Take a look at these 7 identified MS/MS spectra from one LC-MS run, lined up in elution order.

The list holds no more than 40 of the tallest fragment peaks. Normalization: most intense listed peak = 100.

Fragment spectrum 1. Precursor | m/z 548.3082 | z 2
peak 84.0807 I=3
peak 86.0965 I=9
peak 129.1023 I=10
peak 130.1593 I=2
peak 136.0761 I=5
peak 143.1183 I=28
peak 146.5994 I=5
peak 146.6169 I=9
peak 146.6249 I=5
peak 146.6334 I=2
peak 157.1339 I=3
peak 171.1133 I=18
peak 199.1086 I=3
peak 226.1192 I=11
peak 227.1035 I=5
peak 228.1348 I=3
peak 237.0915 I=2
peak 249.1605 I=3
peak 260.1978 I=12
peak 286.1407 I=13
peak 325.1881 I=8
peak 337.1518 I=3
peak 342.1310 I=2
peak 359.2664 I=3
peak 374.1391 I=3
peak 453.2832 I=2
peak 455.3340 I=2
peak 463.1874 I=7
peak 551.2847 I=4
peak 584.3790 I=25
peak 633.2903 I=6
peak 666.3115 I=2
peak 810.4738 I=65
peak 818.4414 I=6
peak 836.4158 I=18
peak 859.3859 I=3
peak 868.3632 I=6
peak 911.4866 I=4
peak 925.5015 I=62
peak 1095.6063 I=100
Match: AVDPEPQVKL
Est. probability: 99%
Assignments:
peak 84.0807 I=3 <immonium K-NH3>
peak 86.0965 I=9 <immonium L/I>
peak 129.1023 I=10 <unknown>
peak 130.1593 I=2 <unknown>
peak 136.0761 I=5 <unknown>
peak 143.1183 I=28 <a2>
peak 146.5994 I=5 <unknown>
peak 146.6169 I=9 <unknown>
peak 146.6249 I=5 <unknown>
peak 146.6334 I=2 <unknown>
peak 157.1339 I=3 <unknown>
peak 171.1133 I=18 <b2>
peak 199.1086 I=3 <internal-PE-CO>
peak 226.1192 I=11 <internal-PQ>
peak 227.1035 I=5 <internal-PE>
peak 228.1348 I=3 <internal-QV>
peak 237.0915 I=2 <unknown>
peak 249.1605 I=3 <unknown>
peak 260.1978 I=12 <y2>
peak 286.1407 I=13 <b3>
peak 325.1881 I=8 <internal-PQV>
peak 337.1518 I=3 <unknown>
peak 342.1310 I=2 <internal-DPE>
peak 359.2664 I=3 <y3>
peak 374.1391 I=3 <unknown>
peak 453.2832 I=2 <internal-PQVK>
peak 455.3340 I=2 <unknown>
peak 463.1874 I=7 <unknown>
peak 551.2847 I=4 <internal-PEPQV>
peak 584.3790 I=25 <y5>
peak 633.2903 I=6 <unknown>
peak 666.3115 I=2 <unknown>
peak 810.4738 I=65 <y7>
peak 818.4414 I=6 <unknown>
peak 836.4158 I=18 <b8>
peak 859.3859 I=3 <unknown>
peak 868.3632 I=6 <unknown>
peak 911.4866 I=4 <unknown>
peak 925.5015 I=62 <y8>
peak 1095.6063 I=100 <parent>

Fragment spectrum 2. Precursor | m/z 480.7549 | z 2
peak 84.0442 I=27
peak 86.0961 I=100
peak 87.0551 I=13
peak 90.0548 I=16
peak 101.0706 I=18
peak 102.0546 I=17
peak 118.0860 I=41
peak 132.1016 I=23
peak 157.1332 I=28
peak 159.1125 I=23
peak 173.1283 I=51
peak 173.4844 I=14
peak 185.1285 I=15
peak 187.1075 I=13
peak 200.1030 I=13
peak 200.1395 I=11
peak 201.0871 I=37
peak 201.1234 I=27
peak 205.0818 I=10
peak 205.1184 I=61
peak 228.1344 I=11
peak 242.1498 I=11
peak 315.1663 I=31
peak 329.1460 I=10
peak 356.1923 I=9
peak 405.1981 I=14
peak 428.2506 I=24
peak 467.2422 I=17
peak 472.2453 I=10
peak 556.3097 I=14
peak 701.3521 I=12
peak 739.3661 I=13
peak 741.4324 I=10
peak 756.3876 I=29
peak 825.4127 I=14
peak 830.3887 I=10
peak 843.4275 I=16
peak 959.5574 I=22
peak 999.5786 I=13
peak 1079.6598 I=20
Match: SLNLQAESV
Est. probability: 99%
Assignments:
peak 84.0442 I=27 <immonium E-H2O>
peak 86.0961 I=100 <immonium L/I>
peak 87.0551 I=13 <immonium N>
peak 90.0548 I=16 <unknown>
peak 101.0706 I=18 <immonium Q>
peak 102.0546 I=17 <immonium E>
peak 118.0860 I=41 <y1>
peak 132.1016 I=23 <unknown>
peak 157.1332 I=28 <unknown>
peak 159.1125 I=23 <unknown>
peak 173.1283 I=51 <a2>
peak 173.4844 I=14 <unknown>
peak 185.1285 I=15 <unknown>
peak 187.1075 I=13 <y2-H2O>
peak 200.1030 I=13 <internal-QA>
peak 200.1395 I=11 <internal-LN-CO>
peak 201.0871 I=37 <internal-AE>
peak 201.1234 I=27 <b2>
peak 205.0818 I=10 <unknown>
peak 205.1184 I=61 <y2>
peak 228.1344 I=11 <internal-LN>
peak 242.1498 I=11 <internal-LQ>
peak 315.1663 I=31 <b3>
peak 329.1460 I=10 <internal-QAE>
peak 356.1923 I=9 <internal-NLQ>
peak 405.1981 I=14 <y4>
peak 428.2506 I=24 <b4>
peak 467.2422 I=17 <unknown>
peak 472.2453 I=10 <parent-NH3 2+>
peak 556.3097 I=14 <b5>
peak 701.3521 I=12 <unknown>
peak 739.3661 I=13 <b7-NH3>
peak 741.4324 I=10 <unknown>
peak 756.3876 I=29 <b7>
peak 825.4127 I=14 <b8-H2O>
peak 830.3887 I=10 <unknown>
peak 843.4275 I=16 <b8>
peak 959.5574 I=22 <unknown>
peak 999.5786 I=13 <unknown>
peak 1079.6598 I=20 <unknown>

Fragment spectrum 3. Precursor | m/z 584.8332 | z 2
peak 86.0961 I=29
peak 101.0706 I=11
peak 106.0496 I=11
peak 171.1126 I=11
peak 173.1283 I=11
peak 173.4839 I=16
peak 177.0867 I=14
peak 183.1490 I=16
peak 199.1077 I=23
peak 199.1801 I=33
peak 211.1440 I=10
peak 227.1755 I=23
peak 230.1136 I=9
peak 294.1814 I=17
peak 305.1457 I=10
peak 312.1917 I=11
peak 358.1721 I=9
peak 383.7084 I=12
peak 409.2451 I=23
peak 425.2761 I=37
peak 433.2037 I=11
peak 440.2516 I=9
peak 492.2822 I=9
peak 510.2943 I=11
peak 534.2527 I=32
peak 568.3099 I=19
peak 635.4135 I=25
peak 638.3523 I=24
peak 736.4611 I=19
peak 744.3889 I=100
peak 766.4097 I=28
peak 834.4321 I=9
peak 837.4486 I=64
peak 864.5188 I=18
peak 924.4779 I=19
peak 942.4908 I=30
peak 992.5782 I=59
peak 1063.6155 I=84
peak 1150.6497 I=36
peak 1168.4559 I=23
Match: LLPTPITQQAS
Est. probability: 99%
Assignments:
peak 86.0961 I=29 <immonium L/I>
peak 101.0706 I=11 <immonium Q>
peak 106.0496 I=11 <y1>
peak 171.1126 I=11 <internal-PT-CO>
peak 173.1283 I=11 <unknown>
peak 173.4839 I=16 <unknown>
peak 177.0867 I=14 <y2>
peak 183.1490 I=16 <internal-LP-CO>
peak 199.1077 I=23 <internal-PT>
peak 199.1801 I=33 <a2>
peak 211.1440 I=10 <internal-LP>
peak 227.1755 I=23 <b2>
peak 230.1136 I=9 <internal-TQ>
peak 294.1814 I=17 <internal-LPT-H2O>
peak 305.1457 I=10 <y3>
peak 312.1917 I=11 <internal-LPT>
peak 358.1721 I=9 <internal-TQQ>
peak 383.7084 I=12 <unknown>
peak 409.2451 I=23 <internal-LPTP>
peak 425.2761 I=37 <b4>
peak 433.2037 I=11 <y4>
peak 440.2516 I=9 <internal-PITQ>
peak 492.2822 I=9 <unknown>
peak 510.2943 I=11 <internal-PTPIT>
peak 534.2527 I=32 <y5>
peak 568.3099 I=19 <internal-PITQQ>
peak 635.4135 I=25 <b6>
peak 638.3523 I=24 <internal-PTPITQ>
peak 736.4611 I=19 <b7>
peak 744.3889 I=100 <y7>
peak 766.4097 I=28 <unknown>
peak 834.4321 I=9 <unknown>
peak 837.4486 I=64 <unknown>
peak 864.5188 I=18 <b8>
peak 924.4779 I=19 <y9-H2O>
peak 942.4908 I=30 <y9>
peak 992.5782 I=59 <b9>
peak 1063.6155 I=84 <b10>
peak 1150.6497 I=36 <unknown>
peak 1168.4559 I=23 <unknown>

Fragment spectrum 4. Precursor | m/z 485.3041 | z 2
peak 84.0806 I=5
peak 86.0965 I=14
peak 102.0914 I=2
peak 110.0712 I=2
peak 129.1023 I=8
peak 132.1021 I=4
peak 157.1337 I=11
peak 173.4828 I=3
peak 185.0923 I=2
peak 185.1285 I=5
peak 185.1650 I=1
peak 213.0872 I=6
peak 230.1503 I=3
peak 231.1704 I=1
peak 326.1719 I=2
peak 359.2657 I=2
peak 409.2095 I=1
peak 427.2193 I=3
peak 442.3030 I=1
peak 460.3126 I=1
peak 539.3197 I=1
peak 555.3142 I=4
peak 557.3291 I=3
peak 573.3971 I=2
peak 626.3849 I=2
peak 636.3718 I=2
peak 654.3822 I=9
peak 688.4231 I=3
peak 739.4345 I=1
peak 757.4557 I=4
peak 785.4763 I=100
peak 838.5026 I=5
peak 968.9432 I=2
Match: ALPDLTKVI
Est. probability: 99%
Assignments:
peak 84.0806 I=5 <immonium K-NH3>
peak 86.0965 I=14 <immonium L/I>
peak 102.0914 I=2 <unknown>
peak 110.0712 I=2 <unknown>
peak 129.1023 I=8 <unknown>
peak 132.1021 I=4 <y1>
peak 157.1337 I=11 <a2>
peak 173.4828 I=3 <unknown>
peak 185.0923 I=2 <internal-PD-CO>
peak 185.1285 I=5 <b2>
peak 185.1650 I=1 <unknown>
peak 213.0872 I=6 <internal-PD>
peak 230.1503 I=3 <internal-TK>
peak 231.1704 I=1 <y2>
peak 326.1719 I=2 <internal-LPD>
peak 359.2657 I=2 <y3>
peak 409.2095 I=1 <unknown>
peak 427.2193 I=3 <internal-PDLT>
peak 442.3030 I=1 <y4-H2O>
peak 460.3126 I=1 <y4>
peak 539.3197 I=1 <unknown>
peak 555.3142 I=4 <internal-PDLTK>
peak 557.3291 I=3 <unknown>
peak 573.3971 I=2 <y5>
peak 626.3849 I=2 <unknown>
peak 636.3718 I=2 <unknown>
peak 654.3822 I=9 <internal-PDLTKV>
peak 688.4231 I=3 <y6>
peak 739.4345 I=1 <b7>
peak 757.4557 I=4 <unknown>
peak 785.4763 I=100 <y7>
peak 838.5026 I=5 <b8>
peak 968.9432 I=2 <unknown>

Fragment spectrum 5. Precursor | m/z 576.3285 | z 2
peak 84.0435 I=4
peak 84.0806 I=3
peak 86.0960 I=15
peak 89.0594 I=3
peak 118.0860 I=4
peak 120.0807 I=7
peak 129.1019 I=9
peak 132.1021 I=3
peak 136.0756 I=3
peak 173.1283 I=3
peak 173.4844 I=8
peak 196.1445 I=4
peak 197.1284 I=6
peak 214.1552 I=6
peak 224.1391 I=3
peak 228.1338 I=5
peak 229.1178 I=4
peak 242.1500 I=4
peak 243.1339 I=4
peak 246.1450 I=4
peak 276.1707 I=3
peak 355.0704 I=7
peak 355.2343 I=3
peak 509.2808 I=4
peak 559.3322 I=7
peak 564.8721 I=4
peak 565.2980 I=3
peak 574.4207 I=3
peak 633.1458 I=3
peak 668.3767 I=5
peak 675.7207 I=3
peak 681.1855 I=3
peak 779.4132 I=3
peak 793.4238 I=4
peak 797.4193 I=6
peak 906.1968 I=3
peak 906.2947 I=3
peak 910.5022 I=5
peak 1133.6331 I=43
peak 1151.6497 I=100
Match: QLLEFFKQV
Est. probability: 99%
Assignments:
peak 84.0435 I=4 <immonium E-H2O>
peak 84.0806 I=3 <immonium K-NH3>
peak 86.0960 I=15 <immonium L/I>
peak 89.0594 I=3 <unknown>
peak 118.0860 I=4 <y1>
peak 120.0807 I=7 <immonium F>
peak 129.1019 I=9 <unknown>
peak 132.1021 I=3 <unknown>
peak 136.0756 I=3 <unknown>
peak 173.1283 I=3 <unknown>
peak 173.4844 I=8 <unknown>
peak 196.1445 I=4 <unknown>
peak 197.1284 I=6 <unknown>
peak 214.1552 I=6 <a2>
peak 224.1391 I=3 <b2-H2O>
peak 228.1338 I=5 <y2-H2O>
peak 229.1178 I=4 <y2-NH3>
peak 242.1500 I=4 <b2>
peak 243.1339 I=4 <unknown>
peak 246.1450 I=4 <y2>
peak 276.1707 I=3 <unknown>
peak 355.0704 I=7 <unknown>
peak 355.2343 I=3 <b3>
peak 509.2808 I=4 <unknown>
peak 559.3322 I=7 <unknown>
peak 564.8721 I=4 <unknown>
peak 565.2980 I=3 <unknown>
peak 574.4207 I=3 <unknown>
peak 633.1458 I=3 <unknown>
peak 668.3767 I=5 <y5>
peak 675.7207 I=3 <unknown>
peak 681.1855 I=3 <unknown>
peak 779.4132 I=3 <y6-H2O>
peak 793.4238 I=4 <unknown>
peak 797.4193 I=6 <y6>
peak 906.1968 I=3 <unknown>
peak 906.2947 I=3 <unknown>
peak 910.5022 I=5 <y7>
peak 1133.6331 I=43 <unknown>
peak 1151.6497 I=100 <parent>

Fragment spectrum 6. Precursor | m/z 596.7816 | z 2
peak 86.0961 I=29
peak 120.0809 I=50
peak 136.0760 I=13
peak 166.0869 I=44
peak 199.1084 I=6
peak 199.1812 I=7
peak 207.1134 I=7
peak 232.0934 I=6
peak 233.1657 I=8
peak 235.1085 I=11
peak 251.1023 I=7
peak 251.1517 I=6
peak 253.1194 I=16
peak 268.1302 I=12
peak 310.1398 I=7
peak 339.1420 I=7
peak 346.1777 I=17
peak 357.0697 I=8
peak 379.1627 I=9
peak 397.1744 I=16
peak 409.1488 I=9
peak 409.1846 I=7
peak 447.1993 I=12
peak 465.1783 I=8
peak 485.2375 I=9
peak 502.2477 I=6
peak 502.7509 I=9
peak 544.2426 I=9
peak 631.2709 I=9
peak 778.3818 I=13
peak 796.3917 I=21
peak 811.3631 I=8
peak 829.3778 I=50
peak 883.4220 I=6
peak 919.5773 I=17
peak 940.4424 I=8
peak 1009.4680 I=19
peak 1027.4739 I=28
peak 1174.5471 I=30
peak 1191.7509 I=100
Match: YSLPTSFSGSF
Est. probability: 99%
Assignments:
peak 86.0961 I=29 <immonium L/I>
peak 120.0809 I=50 <immonium F>
peak 136.0760 I=13 <immonium Y>
peak 166.0869 I=44 <y1>
peak 199.1084 I=6 <internal-PT>
peak 199.1812 I=7 <unknown>
peak 207.1134 I=7 <unknown>
peak 232.0934 I=6 <internal-SGS>
peak 233.1657 I=8 <unknown>
peak 235.1085 I=11 <y2-H2O>
peak 251.1023 I=7 <b2>
peak 251.1517 I=6 <unknown>
peak 253.1194 I=16 <y2>
peak 268.1302 I=12 <unknown>
peak 310.1398 I=7 <y3>
peak 339.1420 I=7 <unknown>
peak 346.1777 I=17 <b3-H2O>
peak 357.0697 I=8 <unknown>
peak 379.1627 I=9 <y4-H2O>
peak 397.1744 I=16 <y4>
peak 409.1488 I=9 <unknown>
peak 409.1846 I=7 <unknown>
peak 447.1993 I=12 <unknown>
peak 465.1783 I=8 <unknown>
peak 485.2375 I=9 <unknown>
peak 502.2477 I=6 <unknown>
peak 502.7509 I=9 <unknown>
peak 544.2426 I=9 <y5>
peak 631.2709 I=9 <y6>
peak 778.3818 I=13 <b7-H2O>
peak 796.3917 I=21 <b7>
peak 811.3631 I=8 <y8-H2O>
peak 829.3778 I=50 <y8>
peak 883.4220 I=6 <b8>
peak 919.5773 I=17 <unknown>
peak 940.4424 I=8 <b9>
peak 1009.4680 I=19 <b10-H2O>
peak 1027.4739 I=28 <b10>
peak 1174.5471 I=30 <unknown>
peak 1191.7509 I=100 <unknown>

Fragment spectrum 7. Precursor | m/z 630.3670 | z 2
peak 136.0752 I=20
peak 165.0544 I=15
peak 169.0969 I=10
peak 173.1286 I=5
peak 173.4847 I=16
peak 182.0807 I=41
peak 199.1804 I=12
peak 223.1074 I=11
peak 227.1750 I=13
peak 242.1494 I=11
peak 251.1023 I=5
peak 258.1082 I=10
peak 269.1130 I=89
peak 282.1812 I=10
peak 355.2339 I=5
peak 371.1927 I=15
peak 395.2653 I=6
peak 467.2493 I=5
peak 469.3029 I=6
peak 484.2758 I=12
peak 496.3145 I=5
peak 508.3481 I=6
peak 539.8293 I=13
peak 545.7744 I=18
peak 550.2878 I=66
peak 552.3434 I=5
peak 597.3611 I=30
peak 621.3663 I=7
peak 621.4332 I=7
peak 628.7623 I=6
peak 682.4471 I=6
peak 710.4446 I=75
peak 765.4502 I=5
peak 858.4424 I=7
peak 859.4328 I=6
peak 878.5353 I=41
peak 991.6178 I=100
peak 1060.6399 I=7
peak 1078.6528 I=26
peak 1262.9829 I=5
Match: LLLQEIPAISY
Est. probability: 98%
Assignments:
peak 136.0752 I=20 <immonium Y>
peak 165.0544 I=15 <unknown>
peak 169.0969 I=10 <internal-PA>
peak 173.1286 I=5 <unknown>
peak 173.4847 I=16 <unknown>
peak 182.0807 I=41 <y1>
peak 199.1804 I=12 <a2>
peak 223.1074 I=11 <unknown>
peak 227.1750 I=13 <b2>
peak 242.1494 I=11 <internal-LQ>
peak 251.1023 I=5 <y2-H2O>
peak 258.1082 I=10 <internal-QE>
peak 269.1130 I=89 <y2>
peak 282.1812 I=10 <internal-IPA>
peak 355.2339 I=5 <internal-LLQ>
peak 371.1927 I=15 <internal-LQE>
peak 395.2653 I=6 <internal-IPAI>
peak 467.2493 I=5 <unknown>
peak 469.3029 I=6 <unknown>
peak 484.2758 I=12 <internal-LLQE>
peak 496.3145 I=5 <unknown>
peak 508.3481 I=6 <unknown>
peak 539.8293 I=13 <unknown>
peak 545.7744 I=18 <unknown>
peak 550.2878 I=66 <y5>
peak 552.3434 I=5 <unknown>
peak 597.3611 I=30 <b5>
peak 621.3663 I=7 <parent-H2O 2+>
peak 621.4332 I=7 <unknown>
peak 628.7623 I=6 <unknown>
peak 682.4471 I=6 <a6>
peak 710.4446 I=75 <b6>
peak 765.4502 I=5 <unknown>
peak 858.4424 I=7 <unknown>
peak 859.4328 I=6 <unknown>
peak 878.5353 I=41 <b8>
peak 991.6178 I=100 <b9>
peak 1060.6399 I=7 <b10-H2O>
peak 1078.6528 I=26 <b10>
peak 1262.9829 I=5 <unknown>

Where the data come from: The sample was taken from Homo sapiens. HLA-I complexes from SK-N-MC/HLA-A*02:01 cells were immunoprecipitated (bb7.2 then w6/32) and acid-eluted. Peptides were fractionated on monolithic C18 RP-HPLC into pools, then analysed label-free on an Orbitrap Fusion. Sample details: run type: fraction series; strain: SK-N-MC expressing HLA-A*02:01; material: cells; health: Ewing sarcoma; treatment: untreated; extract: HLA class I peptides (bb7.2 immunoprecipitation); fraction: 7. Digestion enzyme: none used. MS used: Orbitrap Fusion.